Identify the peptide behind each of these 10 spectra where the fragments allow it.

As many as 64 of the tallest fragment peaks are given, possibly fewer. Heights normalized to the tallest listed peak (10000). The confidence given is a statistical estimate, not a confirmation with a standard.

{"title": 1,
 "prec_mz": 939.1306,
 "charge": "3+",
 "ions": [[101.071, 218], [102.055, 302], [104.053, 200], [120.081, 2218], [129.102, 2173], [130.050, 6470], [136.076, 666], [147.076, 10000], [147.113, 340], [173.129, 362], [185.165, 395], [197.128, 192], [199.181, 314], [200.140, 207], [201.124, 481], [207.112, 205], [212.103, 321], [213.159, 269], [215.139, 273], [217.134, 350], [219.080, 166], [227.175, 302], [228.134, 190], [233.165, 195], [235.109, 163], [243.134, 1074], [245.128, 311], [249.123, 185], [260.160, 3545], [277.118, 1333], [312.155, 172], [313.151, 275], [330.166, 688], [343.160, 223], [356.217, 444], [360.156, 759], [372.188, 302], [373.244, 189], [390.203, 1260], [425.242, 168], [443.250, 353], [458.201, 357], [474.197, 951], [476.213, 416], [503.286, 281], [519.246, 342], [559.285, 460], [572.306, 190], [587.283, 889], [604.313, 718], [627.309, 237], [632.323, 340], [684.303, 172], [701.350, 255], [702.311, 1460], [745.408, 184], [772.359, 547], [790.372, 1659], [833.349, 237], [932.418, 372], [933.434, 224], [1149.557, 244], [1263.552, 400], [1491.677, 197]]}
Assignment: GEKPNTYPFDNIDMVSIEIFELLQ via the M+3 peak
Posterior probability: 90%
Other possibilities: none close
Modifications: none | Formula: C128H194N28O41S | Matched intensity: 84% | Bonds covered: 7 of 23 | Source protein: Uncharacterized protein YkuJ (ykuJ, O34588) | Location: 56-79 | Organism: Bacillus subtilis | Measured neutral mass: 2814.370 Da (M+3 peak)
Peak assignments: 101.071 (immonium Q); 102.055 (immonium E); 104.053 (immonium M); 120.081 (immonium F); 130.050 (y1-17); 136.076 (immonium Y); 147.076 (y1); 173.129 (int. SI-28); 199.181 (int. LL-28); 200.140 (int. NI-28); 201.124 (int. SI); 212.103 (int. PN); 217.134 (int. PF-28); 227.175 (int. LL); 228.134 (int. NI); 243.134 (y2-17); 245.128 (int. PF); 249.123 (int. FE-28); 260.160 (y2); 277.118 (int. FE); 312.155 (int. SIE-18); 313.151 (int. PNT); 330.166 (int. SIE); 343.160 (int. DNI); 356.217 (y3-17); 360.156 (int. PFD); 372.188 (int. EIF-18); 373.244 (y3); 390.203 (int. EIF); 443.250 (int. SIEI); 474.197 (int. PFDN); 476.213 (int. PNTY); 503.286 (int. IEIF); 519.246 (int. EIFE); 587.283 (int. PFDNI); 627.309 (b6); 632.323 (y5-17); 702.311 (int. PFDNID); 745.408 (y6-17); 772.359 (b7-18); 790.372 (b7); 1263.552 (b11); 1491.677 (b13)

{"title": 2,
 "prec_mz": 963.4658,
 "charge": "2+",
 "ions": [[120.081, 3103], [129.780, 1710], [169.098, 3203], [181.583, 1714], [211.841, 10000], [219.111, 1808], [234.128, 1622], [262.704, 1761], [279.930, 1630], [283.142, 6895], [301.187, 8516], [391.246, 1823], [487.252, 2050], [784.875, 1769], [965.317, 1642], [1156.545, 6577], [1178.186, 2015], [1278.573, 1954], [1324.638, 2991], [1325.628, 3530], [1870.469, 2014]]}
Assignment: FATPANPAPQLSEN[+0.9840]GEPGK
Posterior probability: 85%
Other possibilities: none close
Modifications: deamidation on N14 | Formula: C84H128N22O30 | Matched intensity: 47% | Bonds covered: 5 of 18 | Source protein: GTPase Obg (obg, P20964) | Location: 129-147 | Organism: Bacillus subtilis | Measured neutral mass: 1924.917 Da
Peak assignments: 120.081 (immonium F); 219.111 (b2); 283.142 (int. PAN); 301.187 (y3); 487.252 (y5); 1156.545 (y11); 1324.638 (b13)

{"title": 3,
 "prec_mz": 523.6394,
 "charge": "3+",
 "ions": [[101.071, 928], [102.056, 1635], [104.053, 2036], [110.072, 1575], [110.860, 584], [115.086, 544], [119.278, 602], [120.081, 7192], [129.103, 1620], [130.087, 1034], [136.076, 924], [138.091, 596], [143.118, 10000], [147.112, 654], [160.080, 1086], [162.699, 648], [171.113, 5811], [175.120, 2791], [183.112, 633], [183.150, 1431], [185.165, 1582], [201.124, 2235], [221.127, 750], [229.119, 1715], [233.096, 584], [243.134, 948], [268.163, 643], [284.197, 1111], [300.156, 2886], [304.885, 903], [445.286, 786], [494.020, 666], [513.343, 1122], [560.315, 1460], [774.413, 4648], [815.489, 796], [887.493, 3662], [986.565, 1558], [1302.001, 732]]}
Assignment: GLIGLEVLDVDAAKR
Posterior probability: 99%
Other possibilities: none close
Modifications: none | Formula: C69H121N19O22 | Matched intensity: 58% | Bonds covered: 8 of 14 | Source protein: Pyruvate kinase (pyk, P80885) | Location: 126-140 | Organism: Bacillus subtilis | Measured neutral mass: 1567.896 Da
Peak assignments: 102.056 (immonium E); 143.118 (a2); 171.113 (b2); 175.120 (y1); 201.124 (int. EV-28); 229.119 (int. EV); 243.134 (int. LE); 284.197 (b3); 300.156 (int. GLE); 445.286 (y4); 560.315 (y5); 774.413 (y7); 887.493 (y8); 986.565 (y9)

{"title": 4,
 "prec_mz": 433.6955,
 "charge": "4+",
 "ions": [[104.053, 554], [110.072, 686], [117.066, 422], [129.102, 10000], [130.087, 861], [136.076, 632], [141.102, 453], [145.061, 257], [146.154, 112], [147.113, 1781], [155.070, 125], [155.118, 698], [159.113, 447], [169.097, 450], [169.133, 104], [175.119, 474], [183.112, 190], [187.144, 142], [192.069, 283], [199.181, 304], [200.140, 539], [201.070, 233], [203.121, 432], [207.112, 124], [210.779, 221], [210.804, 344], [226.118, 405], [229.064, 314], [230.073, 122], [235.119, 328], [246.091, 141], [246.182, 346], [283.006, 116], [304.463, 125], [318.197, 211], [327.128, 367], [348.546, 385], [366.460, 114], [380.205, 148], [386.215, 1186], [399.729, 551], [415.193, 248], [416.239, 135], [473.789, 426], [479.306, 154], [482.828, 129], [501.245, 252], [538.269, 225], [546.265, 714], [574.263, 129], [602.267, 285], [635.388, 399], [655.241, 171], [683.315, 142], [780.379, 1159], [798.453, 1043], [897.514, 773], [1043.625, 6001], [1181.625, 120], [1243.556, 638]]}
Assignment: GSVMNPNDHPHGGGE[+14.0157]GR
Posterior probability: 35%
Other possibilities: none close
Measured neutral mass: 1730.753 Da
Peak assignments: 104.053 (immonium M); 110.072 (immonium H); 117.066 (a2); 145.061 (b2); 175.119 (y1); 226.118 (b3-18); 415.193 (y12(3+)); 546.265 (y6); 683.315 (y7); 780.379 (y8); 1243.556 (y12)

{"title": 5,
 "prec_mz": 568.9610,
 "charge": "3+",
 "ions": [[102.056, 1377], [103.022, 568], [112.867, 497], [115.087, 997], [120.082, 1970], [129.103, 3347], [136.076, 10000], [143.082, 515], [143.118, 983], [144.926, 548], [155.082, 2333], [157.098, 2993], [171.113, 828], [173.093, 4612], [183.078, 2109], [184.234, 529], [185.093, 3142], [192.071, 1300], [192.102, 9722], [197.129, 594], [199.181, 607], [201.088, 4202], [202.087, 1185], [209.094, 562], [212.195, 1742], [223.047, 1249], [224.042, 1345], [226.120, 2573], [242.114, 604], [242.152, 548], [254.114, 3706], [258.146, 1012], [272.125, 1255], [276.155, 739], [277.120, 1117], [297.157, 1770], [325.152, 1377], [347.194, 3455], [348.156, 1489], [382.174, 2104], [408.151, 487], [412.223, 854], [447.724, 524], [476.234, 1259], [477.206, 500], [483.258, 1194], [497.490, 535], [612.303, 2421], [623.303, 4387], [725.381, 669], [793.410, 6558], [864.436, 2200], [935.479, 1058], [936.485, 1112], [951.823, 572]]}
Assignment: KSELERATEIAEAEK via the M+1 peak
Posterior probability: 40%
Other possibilities: none close
Measured neutral mass: 1703.861 Da (M+1 peak)
Peak assignments: 102.056 (immonium E); 129.103 (y1-18); 173.093 (b3(2+)); 258.146 (y2-18); 276.155 (y2); 347.194 (y3); 476.234 (y4); 725.381 (b6-18)

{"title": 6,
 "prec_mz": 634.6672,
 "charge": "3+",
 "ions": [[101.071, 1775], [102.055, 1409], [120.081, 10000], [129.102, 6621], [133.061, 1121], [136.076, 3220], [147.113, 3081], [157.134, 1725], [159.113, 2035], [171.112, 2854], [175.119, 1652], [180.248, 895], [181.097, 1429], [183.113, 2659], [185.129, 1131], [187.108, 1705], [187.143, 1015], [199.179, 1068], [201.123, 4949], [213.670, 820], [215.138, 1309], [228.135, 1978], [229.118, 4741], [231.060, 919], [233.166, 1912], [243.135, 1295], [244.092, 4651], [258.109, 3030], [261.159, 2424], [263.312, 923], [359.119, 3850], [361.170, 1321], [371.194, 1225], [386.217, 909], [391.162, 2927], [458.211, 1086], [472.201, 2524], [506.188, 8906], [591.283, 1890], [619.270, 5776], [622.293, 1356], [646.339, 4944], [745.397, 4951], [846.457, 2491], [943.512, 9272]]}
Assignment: none found
Measured neutral mass: 1900.980 Da

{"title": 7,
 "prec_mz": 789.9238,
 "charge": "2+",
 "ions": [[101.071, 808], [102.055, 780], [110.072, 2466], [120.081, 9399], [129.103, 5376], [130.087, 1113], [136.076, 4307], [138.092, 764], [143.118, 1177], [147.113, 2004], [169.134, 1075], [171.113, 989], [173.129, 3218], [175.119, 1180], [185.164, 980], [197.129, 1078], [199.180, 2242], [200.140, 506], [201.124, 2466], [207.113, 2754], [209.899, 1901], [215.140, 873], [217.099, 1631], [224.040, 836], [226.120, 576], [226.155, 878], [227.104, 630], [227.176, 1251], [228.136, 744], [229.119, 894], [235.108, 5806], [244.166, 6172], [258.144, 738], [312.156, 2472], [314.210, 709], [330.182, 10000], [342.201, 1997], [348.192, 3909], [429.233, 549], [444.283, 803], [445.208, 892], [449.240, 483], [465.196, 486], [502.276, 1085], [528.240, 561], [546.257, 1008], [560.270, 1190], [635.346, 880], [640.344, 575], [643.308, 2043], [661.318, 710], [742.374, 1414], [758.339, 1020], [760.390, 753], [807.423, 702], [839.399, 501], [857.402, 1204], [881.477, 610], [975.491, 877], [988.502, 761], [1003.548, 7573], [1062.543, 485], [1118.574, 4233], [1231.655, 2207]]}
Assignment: FSILDPVN[+0.9840]TFTVPK
Posterior probability: 95%
Other possibilities: none close
Modifications: deamidation on N8 | Formula: C75H115N15O22 | Matched intensity: 73% | Bonds covered: 9 of 13 | Source protein: Probable NADH-dependent butanol dehydrogenase 1 (yugJ, O05239) | Location: 172-185 | Organism: Bacillus subtilis | Measured neutral mass: 1577.833 Da
Peak assignments: 120.081 (immonium F); 129.103 (y1-18); 130.087 (y1-17); 147.113 (y1); 169.134 (int. PV-28); 173.129 (int. SI-28); 197.129 (int. PV); 199.180 (int. IL-28); 201.124 (int. SI); 207.113 (a2); 217.099 (b2-18); 226.155 (y2-18); 227.176 (int. IL); 229.119 (int. LD); 235.108 (b2); 244.166 (y2); 312.156 (int. DPV); 314.210 (int. SIL); 330.182 (b3-18); 342.201 (int. ILD); 348.192 (b3); 429.233 (int. SILD); 444.283 (y4); 449.240 (int. TFTV); 465.196 (int. N[+0.9840]TFT); 502.276 (y9(2+)); 560.270 (int. PVN[+0.9840]TF); 661.318 (int. PVN[+0.9840]TFT); 807.423 (y7); 988.502 (b9); 1003.548 (y9); 1118.574 (y10); 1231.655 (y11)

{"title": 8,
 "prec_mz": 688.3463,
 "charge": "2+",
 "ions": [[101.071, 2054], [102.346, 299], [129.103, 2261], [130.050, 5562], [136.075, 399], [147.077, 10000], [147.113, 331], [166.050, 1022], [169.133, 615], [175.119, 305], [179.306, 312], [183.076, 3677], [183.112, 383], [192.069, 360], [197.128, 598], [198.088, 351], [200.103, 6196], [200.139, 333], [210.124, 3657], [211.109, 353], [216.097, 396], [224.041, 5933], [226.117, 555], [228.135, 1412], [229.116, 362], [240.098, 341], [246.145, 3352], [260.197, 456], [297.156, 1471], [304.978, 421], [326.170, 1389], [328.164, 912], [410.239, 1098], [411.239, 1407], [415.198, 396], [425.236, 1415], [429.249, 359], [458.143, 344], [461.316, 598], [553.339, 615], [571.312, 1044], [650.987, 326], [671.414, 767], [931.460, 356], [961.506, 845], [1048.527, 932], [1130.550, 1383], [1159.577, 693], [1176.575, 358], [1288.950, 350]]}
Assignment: AQQSFDKPVEVQ
Posterior probability: 99%
Other possibilities: none close
Modifications: none | Formula: C60H94N16O21 | Matched intensity: 61% | Bonds covered: 6 of 11 | Source protein: Dihydrolipoyllysine-residue succinyltransferase component of 2-oxoglutarate dehydrogenase complex (odhB, P16263) | Location: 179-190 | Organism: Bacillus subtilis | Measured neutral mass: 1374.678 Da
Peak assignments: 101.071 (immonium Q); 130.050 (y1-17); 147.077 (y1); 169.133 (int. PV-28); 183.076 (b2-17); 197.128 (int. PV); 198.088 (int. QS-18); 200.103 (b2); 216.097 (int. QS); 228.135 (y2-18); 229.116 (y2-17); 246.145 (y2); 326.170 (int. PVE); 328.164 (b3); 415.198 (b4); 571.312 (y5); 961.506 (y8); 1048.527 (y9); 1130.550 (b10); 1159.577 (y10-17); 1176.575 (y10)

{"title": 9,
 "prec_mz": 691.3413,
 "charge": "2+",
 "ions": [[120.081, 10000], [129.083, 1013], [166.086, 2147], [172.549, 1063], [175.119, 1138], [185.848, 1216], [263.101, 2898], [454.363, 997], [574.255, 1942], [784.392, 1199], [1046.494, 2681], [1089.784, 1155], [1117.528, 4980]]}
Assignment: DTSRNPLFDAVF
Posterior probability: 90%
Other possibilities: none close
Modifications: none | Formula: C62H92N16O20 | Matched intensity: 80% | Bonds covered: 5 of 11 | Source protein: Surfactin synthase subunit 1 (srfAA, P27206) | Location: 2425-2436 | Organism: Bacillus subtilis | Measured neutral mass: 1380.668 Da
Peak assignments: 120.081 (immonium F); 166.086 (y1); 263.101 (int. FD); 574.255 (b5); 784.392 (b7); 1046.494 (b9); 1117.528 (b10)

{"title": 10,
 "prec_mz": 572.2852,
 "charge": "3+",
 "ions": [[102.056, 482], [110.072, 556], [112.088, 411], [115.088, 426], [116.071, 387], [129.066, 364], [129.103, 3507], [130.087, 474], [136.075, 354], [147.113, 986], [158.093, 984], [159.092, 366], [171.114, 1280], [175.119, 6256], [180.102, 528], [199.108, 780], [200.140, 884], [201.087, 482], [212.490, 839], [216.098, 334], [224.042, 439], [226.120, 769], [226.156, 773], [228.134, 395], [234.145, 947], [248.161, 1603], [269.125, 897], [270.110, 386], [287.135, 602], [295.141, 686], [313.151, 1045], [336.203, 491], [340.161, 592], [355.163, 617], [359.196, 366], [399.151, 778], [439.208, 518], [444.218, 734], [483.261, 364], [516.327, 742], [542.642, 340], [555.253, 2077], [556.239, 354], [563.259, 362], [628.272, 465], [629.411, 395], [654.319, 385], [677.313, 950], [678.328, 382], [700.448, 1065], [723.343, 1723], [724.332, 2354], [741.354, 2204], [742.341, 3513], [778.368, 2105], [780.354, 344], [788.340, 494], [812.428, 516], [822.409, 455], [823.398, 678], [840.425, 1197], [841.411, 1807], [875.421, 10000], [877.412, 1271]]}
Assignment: KPQENGSVPTNWE[+14.0157]SK
Posterior probability: 85%
Other possibilities: none close
Modifications: methylation on E13 | Formula: C74H115N21O26 | Matched intensity: 49% | Bonds covered: 9 of 14 | Source protein: Trehalose-6-phosphate hydrolase (treA, P39795) | Location: 133-147 | Organism: Bacillus subtilis | Measured neutral mass: 1713.834 Da
Peak assignments: 102.056 (immonium E); 129.103 (y1-18); 130.087 (y1-17); 147.113 (y1); 159.092 (immonium W); 180.102 (y3-18(2+)); 226.156 (b2); 234.145 (y2); 295.141 (int. PTN-18); 313.151 (int. PTN); 336.203 (b3-18); 355.163 (int. PQE); 359.196 (y3-18); 483.261 (b4); 654.319 (b6); 677.313 (y5); 723.343 (b7-18); 724.332 (b7-17); 741.354 (b7); 778.368 (y6); 812.428 (a8); 822.409 (b8-18); 823.398 (b8-17); 840.425 (b8); 875.421 (y7)

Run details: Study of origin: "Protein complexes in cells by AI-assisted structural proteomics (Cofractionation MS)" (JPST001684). The origin of the sample is Bacillus subtilis subsp. subtilis str. 168. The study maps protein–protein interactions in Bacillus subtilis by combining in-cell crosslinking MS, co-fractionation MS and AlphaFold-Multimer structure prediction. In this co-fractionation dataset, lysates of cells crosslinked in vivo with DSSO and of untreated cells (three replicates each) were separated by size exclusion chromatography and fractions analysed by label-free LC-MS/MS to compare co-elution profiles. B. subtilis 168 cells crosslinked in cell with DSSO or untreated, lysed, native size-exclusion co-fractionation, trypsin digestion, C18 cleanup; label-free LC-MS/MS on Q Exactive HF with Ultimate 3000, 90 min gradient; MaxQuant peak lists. The protease used was trypsin.